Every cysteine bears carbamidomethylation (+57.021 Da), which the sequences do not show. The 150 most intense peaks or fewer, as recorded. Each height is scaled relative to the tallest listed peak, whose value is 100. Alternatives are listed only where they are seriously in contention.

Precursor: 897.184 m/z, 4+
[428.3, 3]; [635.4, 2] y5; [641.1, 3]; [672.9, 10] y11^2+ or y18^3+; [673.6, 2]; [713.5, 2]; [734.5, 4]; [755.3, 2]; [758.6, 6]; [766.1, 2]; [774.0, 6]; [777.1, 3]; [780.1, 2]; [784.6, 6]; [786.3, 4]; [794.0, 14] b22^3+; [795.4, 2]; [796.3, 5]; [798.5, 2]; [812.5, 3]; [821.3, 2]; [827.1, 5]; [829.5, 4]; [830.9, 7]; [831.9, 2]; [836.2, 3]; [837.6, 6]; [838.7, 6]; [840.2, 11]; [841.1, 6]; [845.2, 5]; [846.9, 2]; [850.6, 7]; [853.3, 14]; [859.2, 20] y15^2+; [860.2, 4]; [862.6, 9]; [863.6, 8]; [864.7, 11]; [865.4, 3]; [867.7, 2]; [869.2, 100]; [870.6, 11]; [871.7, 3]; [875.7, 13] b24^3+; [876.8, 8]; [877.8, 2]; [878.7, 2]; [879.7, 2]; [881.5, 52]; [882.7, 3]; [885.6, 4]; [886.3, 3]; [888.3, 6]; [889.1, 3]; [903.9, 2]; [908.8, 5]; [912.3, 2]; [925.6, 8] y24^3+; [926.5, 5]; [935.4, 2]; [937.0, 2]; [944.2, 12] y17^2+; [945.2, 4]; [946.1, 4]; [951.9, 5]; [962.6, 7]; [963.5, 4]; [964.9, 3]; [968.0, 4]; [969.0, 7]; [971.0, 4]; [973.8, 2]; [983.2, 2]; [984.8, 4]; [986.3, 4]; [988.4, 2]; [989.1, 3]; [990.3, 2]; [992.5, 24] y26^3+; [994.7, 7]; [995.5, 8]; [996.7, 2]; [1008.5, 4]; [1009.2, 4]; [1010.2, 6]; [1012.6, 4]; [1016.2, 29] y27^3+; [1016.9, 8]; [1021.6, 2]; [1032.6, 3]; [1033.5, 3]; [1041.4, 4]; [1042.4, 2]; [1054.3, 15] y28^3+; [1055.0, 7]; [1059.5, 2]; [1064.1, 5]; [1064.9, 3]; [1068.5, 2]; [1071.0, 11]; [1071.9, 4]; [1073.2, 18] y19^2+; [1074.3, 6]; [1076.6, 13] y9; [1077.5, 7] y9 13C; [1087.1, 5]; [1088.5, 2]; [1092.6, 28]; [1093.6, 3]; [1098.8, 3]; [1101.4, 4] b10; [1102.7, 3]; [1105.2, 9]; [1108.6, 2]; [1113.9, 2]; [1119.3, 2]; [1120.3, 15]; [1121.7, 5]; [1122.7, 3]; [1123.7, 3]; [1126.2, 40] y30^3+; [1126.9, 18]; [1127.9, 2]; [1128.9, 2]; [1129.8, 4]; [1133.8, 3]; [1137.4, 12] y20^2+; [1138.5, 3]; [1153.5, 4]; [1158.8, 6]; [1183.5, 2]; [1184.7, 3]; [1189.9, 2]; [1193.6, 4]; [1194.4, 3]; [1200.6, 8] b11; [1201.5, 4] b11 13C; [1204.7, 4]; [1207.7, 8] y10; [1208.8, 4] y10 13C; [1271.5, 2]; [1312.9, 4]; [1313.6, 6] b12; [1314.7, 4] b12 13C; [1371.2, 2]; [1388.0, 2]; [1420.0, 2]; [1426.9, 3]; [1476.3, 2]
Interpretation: LPTNDAAECEVIKEEVAGLSDHMNVEVM(ox)EIVK
Posterior probability: 98%
Modifications: oxidation on M28; Monoisotopic mass: 3584.7048 Da; Explained intensity: 28%; From protein: Electron transfer flavoprotein subunit alpha (B2M23_01170, A0A0U3GD27); Protein positions: 172-203; Organism: Eubacterium limosum; Precursor neutral mass: 3584.707 Da

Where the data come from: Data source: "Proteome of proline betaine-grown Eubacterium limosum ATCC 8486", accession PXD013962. Biological source: Eubacterium limosum. The study asks which enzymes let the human gut acetogen Eubacterium limosum demethylate proline betaine to N-methyl proline. Cells grown on defined medium with proline betaine were profiled by proteomics, and the proteomes were compared with lactate-grown cells to find the proline betaine:tetrahydrofolate methyltransferase system. Sample details: strain: ATCC 8486; material: cells; medium: defined medium with 50 mM proline betaine; treatment: growth substrate proline betaine. Proteins were subjected to digestion with trypsin. Instrument of acquisition: Orbitrap Fusion. Fragment masses are of low resolution, good to about 0.5 m/z.